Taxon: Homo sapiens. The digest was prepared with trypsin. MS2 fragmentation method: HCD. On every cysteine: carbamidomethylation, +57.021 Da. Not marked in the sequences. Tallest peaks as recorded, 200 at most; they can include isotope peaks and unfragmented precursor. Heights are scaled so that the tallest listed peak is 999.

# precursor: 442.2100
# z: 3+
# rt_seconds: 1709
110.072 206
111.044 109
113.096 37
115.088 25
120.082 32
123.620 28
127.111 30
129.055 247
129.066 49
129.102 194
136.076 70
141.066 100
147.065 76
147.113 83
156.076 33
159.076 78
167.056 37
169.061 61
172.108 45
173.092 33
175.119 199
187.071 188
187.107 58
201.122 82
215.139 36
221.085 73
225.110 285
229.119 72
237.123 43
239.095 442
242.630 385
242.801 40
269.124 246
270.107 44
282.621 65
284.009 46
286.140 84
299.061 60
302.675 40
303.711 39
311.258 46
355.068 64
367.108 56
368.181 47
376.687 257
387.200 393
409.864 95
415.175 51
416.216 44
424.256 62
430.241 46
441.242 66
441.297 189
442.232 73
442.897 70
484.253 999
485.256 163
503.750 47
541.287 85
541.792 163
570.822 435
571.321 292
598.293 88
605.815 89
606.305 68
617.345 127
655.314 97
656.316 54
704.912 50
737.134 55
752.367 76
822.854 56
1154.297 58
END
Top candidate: ADVEASPGNPPDR, probability 99%
Elemental formula: C54H85N17O22 | Calculated mass: 1323.6055 Da | Precursor mass error: +2.0 ppm | Intensity explained: 39% | Bonds covered: 8 of 12 | Organism: Homo sapiens | Order not shown by the fragments: A1-D2, E4-S6, P11-D12
Fragment assignments: a2+ = 159.076, b2-H2O+ = 169.061, y1+ = 175.119, b2+ = 187.071, y4++ = 242.630, internal PGN = 269.124, b3+ = 286.140, y7++ = 376.687, y3+ = 387.200, y4+ = 484.253, y4+ isotope = 485.256, y5+ = 598.293, y6+ = 655.314, y6+ isotope = 656.316, y7+ = 752.367